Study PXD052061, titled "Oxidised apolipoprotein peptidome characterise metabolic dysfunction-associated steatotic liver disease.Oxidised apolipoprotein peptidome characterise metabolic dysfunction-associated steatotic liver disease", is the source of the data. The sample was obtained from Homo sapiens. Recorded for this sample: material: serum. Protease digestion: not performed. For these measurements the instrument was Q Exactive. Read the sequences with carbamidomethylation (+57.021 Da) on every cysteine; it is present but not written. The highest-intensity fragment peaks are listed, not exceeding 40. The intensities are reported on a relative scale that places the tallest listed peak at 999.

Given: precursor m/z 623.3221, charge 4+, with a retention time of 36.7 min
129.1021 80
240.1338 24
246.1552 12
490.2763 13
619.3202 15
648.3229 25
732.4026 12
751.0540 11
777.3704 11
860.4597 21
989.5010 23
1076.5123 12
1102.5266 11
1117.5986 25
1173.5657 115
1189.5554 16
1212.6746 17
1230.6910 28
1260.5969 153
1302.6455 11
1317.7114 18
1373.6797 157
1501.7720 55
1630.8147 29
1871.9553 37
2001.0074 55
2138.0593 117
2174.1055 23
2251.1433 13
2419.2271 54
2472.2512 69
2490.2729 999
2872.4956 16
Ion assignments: 240.13 (b2) | 246.16 (y2) | 490.28 (b4) | 619.32 (b5) | 648.32 (y5) | 732.40 (b6) | 751.05 (y19+++) | 777.37 (y6) | 860.46 (b7) | 989.50 (b8) | 1076.51 (y9) | 1117.60 (b9) | 1173.57 (y10) | 1212.67 (b10-H2O) | 1230.69 (b10) | 1260.60 (y11) | 1317.71 (b11) | 1373.68 (y12) | 1501.77 (y13) | 1630.81 (y14) | 1871.96 (y16) | 2001.01 (y17) | 2138.06 (y18) | 2251.14 (y19) | 2490.27 (precursor)
Best match: (-17.03)-QKLHELQEKLSPLGEEMRDRA (prob. 0.99)
PTMs: cyclisation to pyroglutamate on the N-terminus; Molecular formula: C106H176N32O35S; Monoisotopic mass: 2489.2697 Da; Error: -4.2 ppm; Intensity explained: 88%; Bonds covered: 14 of 20; Protein: Apolipoprotein A-I (APOA1, P02647); Protein positions: 156-176; Measured neutral mass: 2489.259 Da